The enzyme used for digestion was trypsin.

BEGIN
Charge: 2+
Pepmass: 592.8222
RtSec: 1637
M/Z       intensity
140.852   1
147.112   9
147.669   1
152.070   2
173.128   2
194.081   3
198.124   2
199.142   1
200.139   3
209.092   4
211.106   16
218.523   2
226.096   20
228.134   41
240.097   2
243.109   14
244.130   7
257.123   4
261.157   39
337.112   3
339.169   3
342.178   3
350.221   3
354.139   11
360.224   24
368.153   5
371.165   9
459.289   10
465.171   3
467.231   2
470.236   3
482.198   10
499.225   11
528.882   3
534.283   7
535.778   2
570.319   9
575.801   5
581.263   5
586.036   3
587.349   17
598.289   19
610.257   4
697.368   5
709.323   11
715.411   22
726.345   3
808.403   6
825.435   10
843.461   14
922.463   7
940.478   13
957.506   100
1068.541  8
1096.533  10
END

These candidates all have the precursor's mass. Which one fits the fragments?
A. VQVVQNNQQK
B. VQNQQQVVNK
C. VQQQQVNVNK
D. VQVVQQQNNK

Best fit: B

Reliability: 99%
Ion assignments: 147.11 is y(1), 261.16 is y(2), 360.22 is y(3), 459.29 is y(4), 587.35 is y(5), 715.41 is y(6), 843.46 is y(7), 957.51 is y(8), 228.13 is b(2), 342.18 is b(3), 470.24 is b(4), 598.29 is b(5), 726.35 is b(6), 825.44 is b(7), 244.13 is y(2)-NH3, 570.32 is y(5)-NH3, 940.48 is y(8)-NH3, 1068.54 is y(9)-NH3, 211.11 is b(2)-NH3, 581.26 is b(5)-NH3, 709.32 is b(6)-NH3, 808.40 is b(7)-NH3, 200.14 is a(2), 199.14 is internal-VV, 243.11 is internal-QN, 257.12 is internal-QQ, 371.17 is internal-QNQ, 499.23 is internal-QNQQ